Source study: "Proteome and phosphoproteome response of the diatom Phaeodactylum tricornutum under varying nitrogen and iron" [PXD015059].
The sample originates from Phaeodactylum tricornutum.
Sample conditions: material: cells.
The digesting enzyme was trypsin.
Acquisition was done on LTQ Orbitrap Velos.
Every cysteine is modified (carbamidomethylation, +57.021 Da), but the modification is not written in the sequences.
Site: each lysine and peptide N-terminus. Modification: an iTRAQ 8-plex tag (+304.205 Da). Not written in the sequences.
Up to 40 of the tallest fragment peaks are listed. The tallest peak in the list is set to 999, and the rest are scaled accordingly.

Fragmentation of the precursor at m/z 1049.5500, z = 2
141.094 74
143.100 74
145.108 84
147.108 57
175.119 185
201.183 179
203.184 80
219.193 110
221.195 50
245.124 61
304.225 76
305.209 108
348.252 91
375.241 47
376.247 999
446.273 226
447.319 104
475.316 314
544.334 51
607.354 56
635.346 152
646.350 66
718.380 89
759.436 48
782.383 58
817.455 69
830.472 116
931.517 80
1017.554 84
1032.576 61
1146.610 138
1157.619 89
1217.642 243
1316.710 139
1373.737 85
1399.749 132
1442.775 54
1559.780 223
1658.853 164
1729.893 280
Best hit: AVCM[Oxidation]VANTTAIAEALSR (prob. 0.99)
PTMs: oxidation on M4; Molecular formula: C80[13C]7H152N25[15N]O29S2; Calculated monoisotopic mass: 2097.0865 Da; Error: -0.5 ppm; Matched intensity: 73%; Bond coverage: 14 of 16; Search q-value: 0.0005; Protein's organism: Phaeodactylum tricornutum; Precursor neutral mass: 2097.085 Da; Order not fixed by the main ion series: A12-E13, L15-S16
What each peak is: 376.247 [b_1]; 475.316 [b_2]; 1217.642 [y_12]; 446.273 [y_4]; 1559.780 [y_15-CH4SO]; 175.119 [y_1]; 1658.853 [y_16-CH4SO]; 635.346 [b_3]; 1316.710 [y_13]; 1146.610 [y_11]; 1399.749 [y_14-CH4SO]; 830.472 [y_8]; 447.319 [a_2]; 348.252 [a_1]; 718.380 [b_4-CH4SO]; 1017.554 [precursor-CH4SO(2+)]; 931.517 [y_9]; 817.455 [b_5-CH4SO]; 646.350 [y_6]; 245.124 [y_2-NH3]; 1032.576 [y_10]; 782.383 [b_4]; 607.354 [a_3]; 759.436 [y_7]; 375.241 [y_3]